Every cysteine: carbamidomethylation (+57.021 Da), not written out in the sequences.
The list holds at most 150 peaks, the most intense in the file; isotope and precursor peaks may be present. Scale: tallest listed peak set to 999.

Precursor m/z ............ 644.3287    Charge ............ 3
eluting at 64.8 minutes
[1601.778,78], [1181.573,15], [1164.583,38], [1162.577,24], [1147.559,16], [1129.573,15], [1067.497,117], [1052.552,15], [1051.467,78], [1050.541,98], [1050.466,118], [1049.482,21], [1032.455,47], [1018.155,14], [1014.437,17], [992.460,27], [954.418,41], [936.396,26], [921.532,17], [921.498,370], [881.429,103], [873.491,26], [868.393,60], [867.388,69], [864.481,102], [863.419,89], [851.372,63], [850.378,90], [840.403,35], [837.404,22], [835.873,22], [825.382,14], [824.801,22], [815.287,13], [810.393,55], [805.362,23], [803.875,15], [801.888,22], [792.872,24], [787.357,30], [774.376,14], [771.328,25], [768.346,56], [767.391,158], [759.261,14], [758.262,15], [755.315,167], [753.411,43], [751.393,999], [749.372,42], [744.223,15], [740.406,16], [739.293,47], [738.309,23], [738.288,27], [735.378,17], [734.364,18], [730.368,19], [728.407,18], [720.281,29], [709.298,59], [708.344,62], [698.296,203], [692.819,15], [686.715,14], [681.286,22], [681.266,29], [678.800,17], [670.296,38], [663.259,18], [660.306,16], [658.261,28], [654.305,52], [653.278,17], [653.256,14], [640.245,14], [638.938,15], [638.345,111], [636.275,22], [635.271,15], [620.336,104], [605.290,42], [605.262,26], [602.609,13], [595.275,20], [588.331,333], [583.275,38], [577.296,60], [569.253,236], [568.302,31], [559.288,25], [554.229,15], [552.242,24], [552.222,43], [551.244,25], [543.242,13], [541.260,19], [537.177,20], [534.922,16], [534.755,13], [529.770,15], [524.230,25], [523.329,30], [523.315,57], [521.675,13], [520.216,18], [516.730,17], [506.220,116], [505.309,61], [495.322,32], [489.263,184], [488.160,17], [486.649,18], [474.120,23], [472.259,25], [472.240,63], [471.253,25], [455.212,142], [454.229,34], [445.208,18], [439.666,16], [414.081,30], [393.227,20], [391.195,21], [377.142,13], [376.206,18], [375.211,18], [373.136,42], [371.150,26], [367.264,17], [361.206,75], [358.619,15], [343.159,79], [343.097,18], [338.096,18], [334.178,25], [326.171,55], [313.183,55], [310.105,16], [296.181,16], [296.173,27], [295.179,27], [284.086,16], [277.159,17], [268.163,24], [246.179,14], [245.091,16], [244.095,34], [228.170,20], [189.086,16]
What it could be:
- QAIPLDENEGIYVQDVK (prob. 99%)
Precursor error: -2.1 ppm; Explained intensity: 61%; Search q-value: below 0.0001; Neutral mass: 1929.964 Da
Peak assignments: 246.179 y(2)+, 361.206 y(3)+, 489.263 y(4)+, 588.331 y(5)+, 751.393 y(6)+, 376.206 y(6)++, 864.481 y(7)+, 921.498 y(8)+, 1050.541 y(9)+, 1164.583 y(10)+, 313.183 b(3)+, 523.329 b(5)+, 638.345 b(6)+, 767.391 b(7)+, 881.429 b(8)+, 1067.497 b(10)+, 228.170 y(2)-H2O+, 471.253 y(4)-H2O+, 472.240 y(4)-NH3+, 734.364 y(6)-NH3+, 1147.559 y(10)-NH3+, 1601.778 y(14)-NH3+, 295.179 b(3)-H2O+, 505.309 b(5)-H2O+, 620.336 b(6)-H2O+, 749.372 b(7)-H2O+, 863.419 b(8)-H2O+, 992.460 b(9)-H2O+, 1049.482 b(10)-H2O+, 1050.466 b(10)-NH3+, 1162.577 b(11)-H2O+, 495.322 a(5)+, 326.171 int. PLD, 343.159 int. VQD, 373.136 int. ENE, 391.195 int. YVQ, 455.212 int. PLDE, 488.160 int. DENE, 506.220 int. YVQD, 569.253 int. PLDEN, 698.296 int. PLDENE, 1051.467 b(10)-NH3+ M+1

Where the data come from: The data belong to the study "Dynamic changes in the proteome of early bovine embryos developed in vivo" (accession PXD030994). Sample from Bos taurus. The study follows proteome changes across preimplantation development of bovine embryos produced in vivo in superovulated, inseminated donor cows. Pools of embryos at successive stages (8-12 cell, morula, compact morula, blastocyst in these runs) were compared by label-free spectral counting, with pairwise comparisons between consecutive stages. Peptides were produced with trypsin as the protease. The mass spectrometer was timsTOF Pro.